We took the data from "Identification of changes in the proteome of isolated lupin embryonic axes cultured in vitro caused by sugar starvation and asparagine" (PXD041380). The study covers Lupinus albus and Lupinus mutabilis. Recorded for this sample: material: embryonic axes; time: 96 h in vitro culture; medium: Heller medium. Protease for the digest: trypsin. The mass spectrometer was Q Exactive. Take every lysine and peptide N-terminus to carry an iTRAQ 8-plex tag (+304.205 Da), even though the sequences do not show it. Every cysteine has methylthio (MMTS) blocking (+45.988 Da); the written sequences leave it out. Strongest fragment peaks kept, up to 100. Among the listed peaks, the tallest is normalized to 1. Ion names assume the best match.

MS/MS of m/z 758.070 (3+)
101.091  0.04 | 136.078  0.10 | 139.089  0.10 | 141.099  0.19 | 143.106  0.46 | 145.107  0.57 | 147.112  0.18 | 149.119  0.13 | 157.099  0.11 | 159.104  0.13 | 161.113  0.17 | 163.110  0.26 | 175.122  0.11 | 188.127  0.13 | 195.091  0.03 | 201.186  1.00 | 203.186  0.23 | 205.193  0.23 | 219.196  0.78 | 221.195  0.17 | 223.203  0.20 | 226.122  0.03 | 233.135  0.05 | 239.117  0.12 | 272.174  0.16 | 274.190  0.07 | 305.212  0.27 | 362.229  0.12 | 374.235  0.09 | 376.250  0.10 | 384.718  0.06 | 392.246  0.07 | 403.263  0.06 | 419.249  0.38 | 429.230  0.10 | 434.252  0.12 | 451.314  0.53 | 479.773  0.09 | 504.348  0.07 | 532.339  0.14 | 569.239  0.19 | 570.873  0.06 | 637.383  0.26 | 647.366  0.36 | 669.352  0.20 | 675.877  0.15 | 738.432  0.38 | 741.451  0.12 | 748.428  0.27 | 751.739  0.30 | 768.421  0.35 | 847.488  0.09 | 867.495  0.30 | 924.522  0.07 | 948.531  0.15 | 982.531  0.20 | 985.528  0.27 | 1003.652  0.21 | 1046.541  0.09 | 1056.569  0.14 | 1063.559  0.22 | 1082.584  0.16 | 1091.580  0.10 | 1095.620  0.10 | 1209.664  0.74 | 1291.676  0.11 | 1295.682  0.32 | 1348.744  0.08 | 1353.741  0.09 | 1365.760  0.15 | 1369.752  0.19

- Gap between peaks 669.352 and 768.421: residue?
  Between the peaks lies a gap of 99.069, matching valine (V), for which the residue mass is 99.068.

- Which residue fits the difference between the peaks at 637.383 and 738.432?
  Observed 101.049, residue mass 101.048, matched to threonine (T).

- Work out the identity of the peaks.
  136.078,imm. Y
305.212,tag ion
362.229,b1
451.314,y1
479.773,y6-H2O^2
637.383,y3
669.352,b4
738.432,y4
768.421,b5
867.495,b6
924.522,b7
1082.584,b9
1091.580,y7

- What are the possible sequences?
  {"GSYGVVGSAVDTHTGEK": "confident, 99%"}

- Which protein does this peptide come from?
  mitogen-activated protein kinase (Lalb_Chr16g0387111, A0A6A5MJV1, Lupinus albus), residues 115 to 131; number of other genes with the same peptide: 1.

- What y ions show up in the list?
  y1, y3, y4 and y7.

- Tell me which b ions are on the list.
  b1, b4, b5, b6, b7 and b9.